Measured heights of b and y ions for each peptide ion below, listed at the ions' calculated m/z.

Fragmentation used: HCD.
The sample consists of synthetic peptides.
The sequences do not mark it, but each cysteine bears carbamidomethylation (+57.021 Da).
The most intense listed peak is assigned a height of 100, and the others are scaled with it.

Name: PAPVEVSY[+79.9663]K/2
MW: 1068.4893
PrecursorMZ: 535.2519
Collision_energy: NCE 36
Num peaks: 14
147.113 9 y(1)
169.097 61 b(2)
266.150 5 b(3)
365.218 3 b(4)
390.142 41 y(2)
451.207 62 y(7)++
477.174 100 y(3)
486.726 5 y(8)++
494.261 5 b(5)
576.243 66 y(4)
705.286 93 y(5)
804.354 63 y(6)
901.407 68 y(7)
972.444 12 y(8)

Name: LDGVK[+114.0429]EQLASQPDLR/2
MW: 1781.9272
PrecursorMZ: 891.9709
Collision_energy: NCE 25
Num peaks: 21
175.119 11 y(1)
286.140 12 b(3)
288.203 49 y(2)
385.208 7 b(4)
500.283 100 y(4)
627.346 31 b(5)
628.341 28 y(5)
699.870 37 y(11)++
715.373 56 y(6)
756.389 17 b(6)
777.915 28 y(13)++
786.410 67 y(7)
884.447 20 b(7)
899.495 38 y(8)
997.531 28 b(8)
1027.553 34 y(9)
1068.568 26 b(9)
1155.600 13 b(10)
1156.596 71 y(10)
1283.659 34 b(11)
1398.734 21 y(11)

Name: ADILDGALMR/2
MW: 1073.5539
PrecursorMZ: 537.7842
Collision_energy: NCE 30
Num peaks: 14
175.119 8 y(1)
187.071 10 b(2)
300.155 36 b(3)
306.159 4 y(2)
413.239 3 b(4)
419.243 7 y(3)
490.281 5 y(4)
528.266 1 b(5)
547.302 53 y(5)
656.325 1 b(7)
662.329 100 y(6)
775.413 77 y(7)
888.497 11 y(8)
1003.524 2 y(9)

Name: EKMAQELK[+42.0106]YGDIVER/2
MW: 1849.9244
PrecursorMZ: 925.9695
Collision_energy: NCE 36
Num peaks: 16
175.119 56 y(1)
258.145 32 b(2)
304.162 11 y(2)
389.185 51 b(3)
403.230 17 y(3)
460.222 4 b(4)
516.314 100 y(4)
631.341 15 y(5)
688.362 55 y(6)
851.426 94 y(7)
1021.531 93 y(8)
1134.615 90 y(9)
1263.658 75 y(10)
1391.717 44 y(11)
1462.754 62 y(12)
1593.794 41 y(13)

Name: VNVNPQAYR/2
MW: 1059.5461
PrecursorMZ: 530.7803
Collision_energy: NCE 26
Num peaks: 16
175.119 17 y(1)
214.119 91 b(2)
313.187 25 b(3)
317.669 12 y(5)++
338.182 5 y(2)
374.690 3 y(6)++
409.219 7 y(3)
424.225 5 y(7)++
427.230 17 b(4)
481.246 6 y(8)++
537.278 3 y(4)
634.331 100 y(5)
748.374 64 y(6)
847.442 45 y(7)
886.442 5 b(8)
961.485 7 y(8)

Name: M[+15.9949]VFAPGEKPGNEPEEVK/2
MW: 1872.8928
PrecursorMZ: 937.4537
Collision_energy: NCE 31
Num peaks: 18
147.113 14 y(1)
246.181 15 y(2)
247.111 49 b(2)
394.180 88 b(3)
465.217 15 b(4)
601.319 33 y(5)
705.349 53 y(13)++
740.868 15 y(14)++
814.402 14 y(15)++
844.405 5 y(7)
998.479 77 y(9)
1126.574 11 y(10)
1255.616 4 y(11)
1312.638 12 y(12)
1409.691 100 y(13)
1480.728 18 y(14)
1627.796 12 y(15)
1628.726 5 b(15)

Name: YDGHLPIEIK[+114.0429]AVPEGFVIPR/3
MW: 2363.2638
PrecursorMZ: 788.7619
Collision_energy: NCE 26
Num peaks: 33
175.119 1 y(1)
272.172 5 y(2)
279.098 1 b(2)
385.256 3 y(3)
457.758 29 y(8)++
473.178 5 b(4)
484.324 1 y(4)
507.293 4 y(9)++
586.262 23 b(5)
631.393 1 y(5)
640.835 7 b(10)++
663.880 2 y(11)++
676.354 14 b(11)++
688.414 7 y(6)
720.422 2 y(12)++
725.888 32 b(12)++
784.943 1 y(13)++
796.399 8 b(7)
817.457 3 y(7)
838.936 2 b(14)++
890.012 9 y(15)++
914.509 100 y(8)
925.441 9 b(8)
946.554 2 y(16)++
990.515 2 b(17)++
1013.578 11 y(9)
1038.526 21 b(9)
1047.057 2 b(18)++
1084.615 11 y(10)
1280.663 2 b(10)
1326.753 1 y(11)
1351.700 2 b(11)
1450.769 8 b(12)

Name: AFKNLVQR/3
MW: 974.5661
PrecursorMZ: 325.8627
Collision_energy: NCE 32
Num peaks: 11
175.119 75 y(1)
219.113 3 b(2)
303.178 100 y(2)
347.208 5 b(3)
379.238 4 y(6)++
402.246 41 y(3)
461.251 19 b(4)
515.330 25 y(4)
574.335 11 b(5)
629.373 69 y(5)
757.468 5 y(6)

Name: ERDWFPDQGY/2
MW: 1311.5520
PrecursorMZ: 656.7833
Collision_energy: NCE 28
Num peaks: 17
182.081 27 y(1)
239.103 23 y(2)
286.151 3 b(2)
367.161 6 y(3)
401.178 6 b(3)
416.193 2 b(6)++
473.706 2 b(7)++
482.188 2 y(4)
566.246 6 b(9)++
579.241 43 y(5)
587.257 12 b(4)
726.309 5 y(6)
734.326 100 b(5)
831.378 3 b(6)
946.405 26 b(7)
1074.464 23 b(8)
1131.485 10 b(9)

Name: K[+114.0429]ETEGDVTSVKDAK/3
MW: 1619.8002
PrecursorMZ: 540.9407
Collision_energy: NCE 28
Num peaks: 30
147.113 6 y(1)
218.150 71 y(2)
324.190 5 y(6)++
333.177 4 y(3)
372.188 12 b(2)
374.714 13 y(7)++
387.667 4 b(6)++
424.248 13 y(8)++
437.201 2 b(7)++
461.272 7 y(4)
473.235 4 b(3)
487.725 7 b(8)++
510.272 7 y(10)++
560.340 7 y(5)
574.793 5 y(11)++
602.278 5 b(4)
625.317 34 y(12)++
647.372 26 y(6)
659.299 2 b(5)
689.838 8 y(13)++
702.336 100 b(12)++
737.855 4 b(13)++
748.420 28 y(7)
774.326 35 b(6)
847.488 3 y(8)
873.395 13 b(7)
974.443 2 b(8)
1019.537 3 y(10)
1061.475 1 b(9)
1160.543 2 b(10)

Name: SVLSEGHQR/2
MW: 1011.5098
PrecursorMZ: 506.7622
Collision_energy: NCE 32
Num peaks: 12
175.119 16 y(1)
187.108 59 b(2)
300.192 12 b(3)
303.178 8 y(2)
313.654 6 y(5)++
357.170 24 y(6)++
413.712 62 y(7)++
440.236 8 y(3)
497.258 38 y(4)
626.300 35 y(5)
713.333 100 y(6)
826.417 97 y(7)

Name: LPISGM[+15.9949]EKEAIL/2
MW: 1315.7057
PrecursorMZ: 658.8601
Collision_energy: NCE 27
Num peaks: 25
132.102 9 y(1)
211.144 40 b(2)
245.186 22 y(2)
324.228 20 b(3)
411.260 9 b(4)
436.731 2 b(8)++
468.282 2 b(5)
501.252 11 b(9)++
536.771 100 b(10)++
553.792 3 y(10)++
573.361 3 y(5)
593.313 91 b(11)++
602.318 95 y(11)++
615.317 5 b(6)
702.403 3 y(6)
744.360 8 b(7)
849.439 3 y(7)
872.455 6 b(8)
906.460 11 y(8)
993.492 34 y(9)
1001.497 6 b(9)
1072.534 40 b(10)
1106.576 17 y(10)
1185.618 8 b(11)
1203.629 5 y(11)

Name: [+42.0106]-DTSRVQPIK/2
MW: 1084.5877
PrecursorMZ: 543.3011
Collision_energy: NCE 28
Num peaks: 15
147.113 29 y(1)
259.092 1 b(2)
260.197 3 y(2)
357.250 36 y(3)
365.180 21 b(6)++
413.706 13 b(7)++
414.259 1 y(7)++
464.782 56 y(8)++
502.226 4 b(4)
584.377 2 y(5)
601.294 11 b(5)
729.353 100 b(6)
826.405 1 b(7)
827.510 1 y(7)
939.489 34 b(8)

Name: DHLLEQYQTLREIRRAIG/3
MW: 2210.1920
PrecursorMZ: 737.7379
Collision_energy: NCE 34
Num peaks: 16
189.123 5 y(2)
240.134 3 b(4)++
253.093 100 b(2)
343.227 6 y(6)++
366.177 36 b(3)
416.262 5 y(4)
479.261 4 b(4)
608.304 2 b(5)
656.894 2 y(11)++
685.447 2 y(6)
738.426 26 y(12)++
802.455 11 y(13)++
814.489 2 y(7)
866.976 19 y(14)++
923.518 47 y(15)++
980.060 37 y(16)++